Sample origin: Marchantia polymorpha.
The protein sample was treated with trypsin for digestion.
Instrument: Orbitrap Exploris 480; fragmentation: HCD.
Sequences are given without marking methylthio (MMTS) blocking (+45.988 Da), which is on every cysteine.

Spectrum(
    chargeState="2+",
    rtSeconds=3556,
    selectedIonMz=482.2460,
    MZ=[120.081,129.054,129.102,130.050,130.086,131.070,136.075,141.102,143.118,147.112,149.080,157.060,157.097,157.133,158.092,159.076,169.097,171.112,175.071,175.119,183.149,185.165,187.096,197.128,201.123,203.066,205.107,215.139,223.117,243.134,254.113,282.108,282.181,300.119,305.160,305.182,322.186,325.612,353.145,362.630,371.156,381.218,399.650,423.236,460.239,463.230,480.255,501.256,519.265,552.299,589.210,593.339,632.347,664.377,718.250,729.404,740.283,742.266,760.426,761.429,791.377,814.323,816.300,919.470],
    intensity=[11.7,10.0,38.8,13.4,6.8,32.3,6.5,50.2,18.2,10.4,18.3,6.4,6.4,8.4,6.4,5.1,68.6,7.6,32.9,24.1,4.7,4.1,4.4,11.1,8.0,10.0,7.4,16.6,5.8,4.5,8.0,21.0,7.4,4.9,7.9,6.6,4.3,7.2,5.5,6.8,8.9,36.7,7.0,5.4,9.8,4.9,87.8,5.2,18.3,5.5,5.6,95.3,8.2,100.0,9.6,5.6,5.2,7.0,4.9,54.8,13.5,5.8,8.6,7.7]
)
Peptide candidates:
#1 DSPAIGTFR (almost certain, 99%)
Modified residues: none | Formula: C42H66N12O14 | Intensity explained: 64% | Backbone bonds with an ion: 7 of 8 | Termini: one end was not made by the enzyme | Order taken from the database: D1-S2
Peak identities:
mz,ion
120.081,immonium F
141.102,internal PA-CO
143.118,internal IG-CO
158.092,y1-NH3
159.076,internal GT
169.097,internal PA
171.112,internal IG
175.071,a2
175.119,y1
203.066,b2
282.108,b3-H2O
282.181,internal PAI
300.119,b3
305.160,y2-NH3
322.186,y2
353.145,b4-H2O
371.156,b4
381.218,y7++
423.236,y3
463.230,y4-NH3
480.255,y4
593.339,y5
664.377,y6
761.429,y7